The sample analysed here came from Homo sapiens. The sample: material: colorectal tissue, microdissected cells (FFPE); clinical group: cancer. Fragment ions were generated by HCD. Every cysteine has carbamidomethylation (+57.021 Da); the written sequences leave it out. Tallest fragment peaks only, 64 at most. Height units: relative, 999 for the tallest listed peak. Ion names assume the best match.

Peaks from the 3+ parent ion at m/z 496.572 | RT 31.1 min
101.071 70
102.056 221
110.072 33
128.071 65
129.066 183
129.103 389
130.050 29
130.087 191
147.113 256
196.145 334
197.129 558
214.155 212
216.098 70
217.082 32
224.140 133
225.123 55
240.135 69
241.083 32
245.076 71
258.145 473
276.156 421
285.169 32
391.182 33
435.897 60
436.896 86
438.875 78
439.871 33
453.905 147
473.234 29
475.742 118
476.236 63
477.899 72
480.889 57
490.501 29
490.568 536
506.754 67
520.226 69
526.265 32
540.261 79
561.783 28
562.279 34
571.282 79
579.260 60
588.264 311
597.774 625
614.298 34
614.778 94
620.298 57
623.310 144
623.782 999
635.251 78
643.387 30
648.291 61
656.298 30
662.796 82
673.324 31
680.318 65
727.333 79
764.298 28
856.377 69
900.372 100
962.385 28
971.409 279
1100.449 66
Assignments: a1+ at 101.071 | immonium E at 102.056 | internal-AG at 129.066 | y1-H2O+ at 129.103 | y1-NH3+ at 130.087 | y1+ at 147.113 | a2+ at 214.155 | internal-ED-CO at 217.082 | b2-H2O+ at 224.140 | b2-NH3+ at 225.123 | internal-ED at 245.076 | y2-H2O+ at 258.145 | y2+ at 276.156 | internal-AGR at 285.169 | y3+ at 391.182 | b9-H2O++ at 475.742 | parent-H2O+++ at 490.568 | y4+ at 520.226 | b10-H2O++ at 540.261 | y10-H2O++ at 579.260 | y10++ at 588.264 | b11-H2O++ at 597.774 | y11-H2O++ at 614.778 | y11++ at 623.782 | y5+ at 635.251 | y12++ at 680.318 | y6+ at 764.298
Best candidate: QIAGRPTEDEDEK
Certainty: 0.99
Molecular formula: C60H98N18O26
Calculated mass: 1486.6900 Da
Share of listed intensity explained: 65%
Taxon: Homo sapiens
Precursor neutral mass: 1486.694 Da
Order not fixed by the main ion series: G4-T7